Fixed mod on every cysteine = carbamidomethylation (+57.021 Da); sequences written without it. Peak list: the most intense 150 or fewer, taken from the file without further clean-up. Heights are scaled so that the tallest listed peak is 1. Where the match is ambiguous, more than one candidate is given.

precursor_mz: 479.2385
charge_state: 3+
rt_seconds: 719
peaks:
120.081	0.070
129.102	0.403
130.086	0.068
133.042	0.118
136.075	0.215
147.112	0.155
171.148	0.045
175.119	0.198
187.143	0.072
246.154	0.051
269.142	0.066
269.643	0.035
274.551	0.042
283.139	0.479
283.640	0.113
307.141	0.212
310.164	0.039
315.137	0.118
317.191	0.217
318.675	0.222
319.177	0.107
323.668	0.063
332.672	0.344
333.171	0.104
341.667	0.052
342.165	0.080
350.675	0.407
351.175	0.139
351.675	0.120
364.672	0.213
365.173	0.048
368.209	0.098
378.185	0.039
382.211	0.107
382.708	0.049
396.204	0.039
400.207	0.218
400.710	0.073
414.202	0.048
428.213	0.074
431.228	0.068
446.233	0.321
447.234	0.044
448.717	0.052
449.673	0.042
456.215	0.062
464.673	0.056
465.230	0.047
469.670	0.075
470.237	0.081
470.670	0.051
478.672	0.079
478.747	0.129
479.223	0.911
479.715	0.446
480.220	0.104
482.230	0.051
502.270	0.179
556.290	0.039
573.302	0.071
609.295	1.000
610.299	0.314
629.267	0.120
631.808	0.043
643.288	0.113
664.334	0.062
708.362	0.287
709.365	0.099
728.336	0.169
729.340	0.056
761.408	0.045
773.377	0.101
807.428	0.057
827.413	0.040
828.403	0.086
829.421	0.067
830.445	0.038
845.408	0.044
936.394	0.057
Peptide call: HKSEM(ox)VVYEAAR
Estimated probability: 99%
Elemental formula: C61H98N18O20S
Monoisotopic mass: 1434.6925 Da
Precursor mass error: +0.8 ppm
Share of listed intensity explained: 33%
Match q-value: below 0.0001
Taxon: Caenorhabditis elegans
Observed mass: 1434.694 Da
Residues the ladder does not order: H1-E4
Ion assignments: 136.075 -> Imm-Y | 175.119 -> y1 | 246.154 -> y2 | 315.137 -> b5++ | 317.191 -> y3 | 364.672 -> b6++ | 365.173 -> b6++ iso1 | 414.202 -> b7++ | 446.233 -> y4 | 447.234 -> y4 iso1 | 482.230 -> b4 | 609.295 -> y5 | 610.299 -> y5 iso1 | 629.267 -> b5 | 664.334 -> b6-CH4SO | 708.362 -> y6 | 709.365 -> y6 iso1 | 728.336 -> b6 | 729.340 -> b6 iso1 | 807.428 -> y7

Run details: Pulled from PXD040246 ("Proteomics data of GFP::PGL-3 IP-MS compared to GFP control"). The sample material stems from Caenorhabditis elegans. The proteins underwent trypsin digestion. Spectra were recorded on Orbitrap Exploris 480 using HCD fragmentation.